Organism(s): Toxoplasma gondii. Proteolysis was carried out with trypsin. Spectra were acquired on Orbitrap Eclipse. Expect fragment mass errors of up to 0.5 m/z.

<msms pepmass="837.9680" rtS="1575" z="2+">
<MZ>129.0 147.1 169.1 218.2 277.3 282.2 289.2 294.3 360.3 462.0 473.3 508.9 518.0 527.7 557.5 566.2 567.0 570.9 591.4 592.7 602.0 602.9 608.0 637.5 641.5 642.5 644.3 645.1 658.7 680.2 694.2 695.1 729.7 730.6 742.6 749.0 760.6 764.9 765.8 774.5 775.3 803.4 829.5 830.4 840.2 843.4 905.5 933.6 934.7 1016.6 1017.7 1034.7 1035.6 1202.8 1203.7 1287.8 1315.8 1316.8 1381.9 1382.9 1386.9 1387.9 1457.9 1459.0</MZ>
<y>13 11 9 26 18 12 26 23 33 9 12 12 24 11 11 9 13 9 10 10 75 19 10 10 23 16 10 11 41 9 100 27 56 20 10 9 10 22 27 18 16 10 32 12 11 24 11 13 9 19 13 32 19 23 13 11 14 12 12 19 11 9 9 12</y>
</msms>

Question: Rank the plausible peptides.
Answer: HRPAEVGSVTPAIAAAK - secure, 99%

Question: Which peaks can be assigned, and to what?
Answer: {"147.1": "y1", "218.2": "y2", "277.3": "b2-NH3", "289.2": "y3", "294.3": "b2", "360.3": "y4", "473.3": "y5", "518.0": "b10^2", "591.4": "b5", "602.0": "b12^2", "641.5": "y7", "658.7": "b13^2", "694.2": "b14^2", "729.7": "b15^2", "742.6": "y8", "933.6": "b9", "934.7": "b9 isotope", "1016.6": "b10-H2O", "1017.7": "b10-H2O isotope", "1034.7": "b10", "1035.6": "b10 isotope", "1202.8": "b12", "1203.7": "b12 isotope", "1287.8": "a13", "1315.8": "b13", "1316.8": "b13 isotope", "1381.9": "y15", "1386.9": "b14", "1387.9": "b14 isotope", "1457.9": "b15"}

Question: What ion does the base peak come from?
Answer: The m/z 694.2 peak is b14^2, meaning the first 14 residues (HRPAEVGSVTPAIA), charge 2+.

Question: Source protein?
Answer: Uncharacterized protein (TGME49_289970, S8F3D1), residues 38 to 54.

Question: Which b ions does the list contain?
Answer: b2, b5, b9, b10, b12, b13, b14 and b15.